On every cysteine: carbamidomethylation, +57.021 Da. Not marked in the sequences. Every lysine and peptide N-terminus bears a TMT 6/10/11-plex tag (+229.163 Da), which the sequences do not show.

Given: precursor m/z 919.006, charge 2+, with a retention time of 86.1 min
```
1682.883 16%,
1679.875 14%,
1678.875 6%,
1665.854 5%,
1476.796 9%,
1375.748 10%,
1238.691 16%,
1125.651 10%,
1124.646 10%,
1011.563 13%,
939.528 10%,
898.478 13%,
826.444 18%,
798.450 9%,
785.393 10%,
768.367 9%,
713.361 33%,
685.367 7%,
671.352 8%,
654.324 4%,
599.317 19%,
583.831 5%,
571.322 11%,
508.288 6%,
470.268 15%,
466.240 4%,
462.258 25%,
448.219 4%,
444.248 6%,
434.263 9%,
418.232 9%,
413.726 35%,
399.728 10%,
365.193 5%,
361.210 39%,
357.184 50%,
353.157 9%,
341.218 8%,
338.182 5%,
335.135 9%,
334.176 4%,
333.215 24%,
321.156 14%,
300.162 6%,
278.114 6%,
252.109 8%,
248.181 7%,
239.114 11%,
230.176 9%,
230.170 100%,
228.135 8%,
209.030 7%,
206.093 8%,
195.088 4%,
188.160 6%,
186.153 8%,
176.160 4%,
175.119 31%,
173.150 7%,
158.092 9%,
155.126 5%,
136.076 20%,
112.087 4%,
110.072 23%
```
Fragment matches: 175.119 (y1+ +R), 338.182 (y2+ +Y), 508.288 (y4+ +GL), 671.352 (y5+ +Y), 785.393 (y6+ +N), 898.478 (y7+ +L), 1011.563 (y8+ +L), 1124.646 (y9+ +L), 1238.691 (y10+ +N), 1375.748 (y11+ +H), 1476.796 (y12+ +T), 361.210 (b1+ +M), 462.258 (b2+ +T), 599.317 (b3+ +H), 713.361 (b4+ +N), 826.444 (b5+ +L), 939.528 (b6+ +L), 470.268 (b6++), 583.831 (b8++ +LN), 158.092 (y1-NH3+), 321.156 (y2-NH3+), 654.324 (y5-NH3+), 768.367 (y6-NH3+), 444.248 (b2-H2O+), 685.367 (b10-NH3++), 333.215 (a1+), 434.263 (a2+), 571.322 (a3+), 798.450 (a5+), 228.135 (internal-NL), 239.114 (internal-TH), 252.109 (internal-HN), 278.114 (internal-NY), 334.176 (internal-YGL), 335.135 (internal-NYG), 341.218 (internal-NLL), 353.157 (internal-THN), 365.193 (internal-HNL), 448.219 (internal-LNYG), 466.240 (internal-THNL), 110.072 (immonium H), 112.087 (immonium R-NH3), 136.076 (immonium Y), 230.170 (tag ion), 1125.651 (y9+ M+1)
Suggested sequence: MTHNLLLNYGLYR, 0.99
Theoretical neutral mass: 1835.9919 Da; Share of listed intensity explained: 74%; Residues the ladder does not order: G10-L11

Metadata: Species of origin: Homo sapiens. Sample conditions: run type: fraction series; material: cells; fraction: 8. Peptides were generated by digestion with trypsin. Setup: Q Exactive HF, HCD.